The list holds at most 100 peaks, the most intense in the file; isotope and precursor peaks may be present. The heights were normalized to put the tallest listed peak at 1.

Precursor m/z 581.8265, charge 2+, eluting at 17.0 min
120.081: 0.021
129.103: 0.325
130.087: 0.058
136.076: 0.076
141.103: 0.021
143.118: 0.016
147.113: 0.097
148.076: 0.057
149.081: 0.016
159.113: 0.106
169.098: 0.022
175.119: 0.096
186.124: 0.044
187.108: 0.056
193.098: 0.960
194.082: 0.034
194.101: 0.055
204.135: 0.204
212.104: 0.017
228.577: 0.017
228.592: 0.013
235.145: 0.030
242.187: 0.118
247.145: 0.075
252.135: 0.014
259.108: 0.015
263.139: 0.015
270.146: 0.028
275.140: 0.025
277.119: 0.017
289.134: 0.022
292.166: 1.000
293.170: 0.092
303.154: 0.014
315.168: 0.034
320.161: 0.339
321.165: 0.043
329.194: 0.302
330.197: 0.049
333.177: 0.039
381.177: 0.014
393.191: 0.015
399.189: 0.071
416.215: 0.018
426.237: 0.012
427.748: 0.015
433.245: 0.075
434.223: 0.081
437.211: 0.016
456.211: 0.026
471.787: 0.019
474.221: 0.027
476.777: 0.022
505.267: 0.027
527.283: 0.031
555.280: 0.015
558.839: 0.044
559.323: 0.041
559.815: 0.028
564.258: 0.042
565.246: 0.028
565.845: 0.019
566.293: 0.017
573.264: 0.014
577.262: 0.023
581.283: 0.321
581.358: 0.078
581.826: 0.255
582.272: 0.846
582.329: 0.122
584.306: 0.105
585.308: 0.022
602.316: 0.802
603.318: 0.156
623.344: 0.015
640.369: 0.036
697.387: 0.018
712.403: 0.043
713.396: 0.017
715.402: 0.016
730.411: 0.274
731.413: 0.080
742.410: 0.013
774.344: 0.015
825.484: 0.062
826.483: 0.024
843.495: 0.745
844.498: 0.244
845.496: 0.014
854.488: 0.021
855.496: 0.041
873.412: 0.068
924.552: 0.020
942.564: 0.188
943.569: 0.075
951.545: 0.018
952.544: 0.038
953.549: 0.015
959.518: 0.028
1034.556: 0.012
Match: (+57.02)-YVLKPATEGK
Confidence in the match: 85%
Mods: carbamidomethylation on the N-terminus; Molecular formula: C53H87N13O16; Monoisotopic mass: 1161.6394 Da; Precursor error: -0.8 ppm; Explained intensity: 71%; Bond coverage: 9 of 9; Neutral mass: 1161.638 Da
Assignments:
* 292.166 = a2
* 193.098 = a1
* 602.316 = y6
* 843.495 = y8
* 320.161 = b2
* 129.103 = y1-H2O
* 730.411 = y7
* 581.826 = parent(2+)
* 844.498 = y8 iso1
* 204.135 = y2
* 942.564 = y9
* 603.318 = y6 iso1
* 582.329 = parent(2+) iso1
* 242.187 = internal-LK
* 584.306 = y6-H2O
* 147.113 = y1
* 293.170 = a2 iso1
* 434.223 = y4
* 731.413 = y7 iso1
* 136.076 = imm Y
* 433.245 = b3
* 943.569 = y9 iso1
* 399.189 = internal-PATE
* 825.484 = y8-H2O
* 130.087 = y1-NH3
* 187.108 = y2-NH3
* 194.101 = a1 iso1
* 186.124 = y2-H2O
* 321.165 = b2 iso1
* 712.403 = b6-NH3
* 333.177 = y3
* 315.168 = y3-H2O
* 959.518 = b8
* 270.146 = internal-PAT
* 505.267 = y5
* 456.211 = internal-PATEG
* 826.483 = y8-H2O iso1
* 169.098 = internal-PA
* 585.308 = y6-H2O iso1
* 141.103 = internal-PA-CO
* 924.552 = y9-H2O
* 471.787 = y9(2+)
* 416.215 = y4-H2O
* 252.135 = internal-PAT-H2O
* 845.496 = y8 iso2

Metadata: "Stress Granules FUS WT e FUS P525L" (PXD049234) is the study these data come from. Derived from Homo sapiens. The study characterises the protein content of stress granules in a neural human cell model carrying wild-type FUS or the ALS-linked FUS P525L mutant. Stress granules induced by arsenite were immunoprecipitated through GFP-tagged G3BP1, with beads-only controls, in triplicate. Proteins were proteolysed with trypsin. Acquired on Orbitrap Exploris 480 with HCD.